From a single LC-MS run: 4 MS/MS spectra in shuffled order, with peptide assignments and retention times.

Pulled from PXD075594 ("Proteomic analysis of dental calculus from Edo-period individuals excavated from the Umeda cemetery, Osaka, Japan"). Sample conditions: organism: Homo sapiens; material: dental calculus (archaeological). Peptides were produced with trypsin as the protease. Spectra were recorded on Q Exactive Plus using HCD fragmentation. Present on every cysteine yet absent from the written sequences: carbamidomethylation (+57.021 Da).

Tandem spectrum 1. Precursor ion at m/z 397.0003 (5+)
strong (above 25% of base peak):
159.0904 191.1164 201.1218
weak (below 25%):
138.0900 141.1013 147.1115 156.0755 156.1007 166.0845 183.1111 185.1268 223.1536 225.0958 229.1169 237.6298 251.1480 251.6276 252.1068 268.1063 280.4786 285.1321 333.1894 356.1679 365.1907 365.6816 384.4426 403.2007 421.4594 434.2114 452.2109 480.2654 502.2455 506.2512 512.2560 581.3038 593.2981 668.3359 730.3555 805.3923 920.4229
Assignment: DLAFHLGGHIN(deam)HSTFWK
Confidence: 95%
Alternative assignments: -
Peak annotations: 147.1115 y1 | 159.0904 imm(W) | 185.1268 internal-LA | 201.1218 a2 | 223.1536 internal-HL-CO | 225.0958 internal-HS | 229.1169 b2 | 251.1480 internal-HL | 252.1068 internal-GGH | 285.1321 internal-FH | 333.1894 y2 | 356.1679 internal-AFH | 365.1907 internal-HLGG | 403.2007 y6^2 | 512.2560 y13^3 | 581.3038 y4 | 668.3359 y5 | 805.3923 y6 | 920.4229 y7
RT (min): 95.6

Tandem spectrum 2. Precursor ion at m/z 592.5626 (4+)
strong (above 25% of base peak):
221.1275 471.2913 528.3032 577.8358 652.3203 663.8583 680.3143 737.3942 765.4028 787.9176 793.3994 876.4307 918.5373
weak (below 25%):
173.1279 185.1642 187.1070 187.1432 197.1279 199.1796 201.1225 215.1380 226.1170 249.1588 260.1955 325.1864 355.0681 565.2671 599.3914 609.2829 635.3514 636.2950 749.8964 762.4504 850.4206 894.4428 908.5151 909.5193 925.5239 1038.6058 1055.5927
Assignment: GRYMTALTFGN(deam)VHGVYKPGAVK
Confidence: 98%
Alternative assignments: -
Peak annotations: 187.1432 internal-LT-CO | 197.1279 internal-LT-H2O | 215.1380 internal-LT | 226.1170 internal-PGA | 325.1864 internal-PGAV | 471.2913 y5 | 528.3032 y10^2 | 577.8358 y11^2 | 599.3914 y6 | 609.2829 b5 | 635.3514 y12^2 | 652.3203 a6 | 663.8583 y13^2 | 680.3143 b6 | 737.3942 y14^2 | 762.4504 y7 | 765.4028 a7 | 787.9176 y15^2 | 793.3994 b7 | 876.4307 b8-H2O | 894.4428 b8 | 918.5373 y9 | 1055.5927 y10
RT (min): 85.5

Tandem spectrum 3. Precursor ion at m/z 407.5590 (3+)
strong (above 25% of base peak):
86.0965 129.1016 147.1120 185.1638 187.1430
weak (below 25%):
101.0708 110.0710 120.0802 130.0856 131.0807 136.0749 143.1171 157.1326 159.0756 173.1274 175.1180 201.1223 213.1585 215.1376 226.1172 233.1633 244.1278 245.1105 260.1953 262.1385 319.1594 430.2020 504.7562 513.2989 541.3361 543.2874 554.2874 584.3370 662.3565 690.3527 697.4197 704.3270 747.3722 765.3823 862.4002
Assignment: LVSAN(deam)RLFGDK
Confidence: 90%
Alternative assignments: -
Peak annotations: 86.0965 imm(L/I) | 120.0802 imm(F) | 129.1016 y1-H2O | 130.0856 y1-NH3 | 131.0807 internal-SA-CO | 147.1120 y1 | 159.0756 internal-SA | 185.1638 a2 | 213.1585 b2 | 244.1278 y2-H2O | 245.1105 y2-NH3 | 262.1385 y2 | 319.1594 y3 | 430.2020 internal-SAN(deam)R | 504.7562 y9^2 | 554.2874 y10^2
RT (min): 66.2

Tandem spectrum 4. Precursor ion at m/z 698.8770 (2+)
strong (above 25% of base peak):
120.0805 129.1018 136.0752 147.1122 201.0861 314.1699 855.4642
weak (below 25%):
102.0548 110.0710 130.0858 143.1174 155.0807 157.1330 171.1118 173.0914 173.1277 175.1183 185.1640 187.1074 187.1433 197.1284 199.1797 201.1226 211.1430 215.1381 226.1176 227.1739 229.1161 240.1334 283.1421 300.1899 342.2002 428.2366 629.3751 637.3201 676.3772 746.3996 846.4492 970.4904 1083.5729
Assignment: AEILDPQ(deam)GQAVVR
Confidence: 90%
Alternative assignments: AEILDPQGQ(deam)AVVR (confidence 5%)
These differ only in where the modification sits.
Peak annotations for the first candidate: 102.0548 imm(E) | 173.0914 a2 | 175.1183 y1 | 201.0861 b2 | 314.1699 b3 | 342.2002 internal-ILD | 428.2366 y8^2 | 629.3751 y6 | 855.4642 y8 | 970.4904 y9 | 1083.5729 y10
RT (min): 71.4